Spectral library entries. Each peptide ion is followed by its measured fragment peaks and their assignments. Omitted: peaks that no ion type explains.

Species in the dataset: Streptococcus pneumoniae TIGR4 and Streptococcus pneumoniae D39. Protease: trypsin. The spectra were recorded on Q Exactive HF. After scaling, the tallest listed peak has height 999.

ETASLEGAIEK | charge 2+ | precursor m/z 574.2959
86.10,321 <imm(L/I)>
147.11,330 <y1>
173.13,387 <internal SL-CO>
201.12,195 <internal SL>
203.10,415 <a2>
213.09,499 <b2-H2O>
231.09,207 <b2>
258.15,193 <y2-H2O>
276.15,460 <y2>
284.13,253 <b3-H2O>
389.24,338 <y3>
517.30,814 <y5>
628.33,214 <y6-H2O>
646.34,999 <y6>
759.42,418 <y7>
846.45,227 <y8>
917.49,227 <y9>
Chance of being right: 99%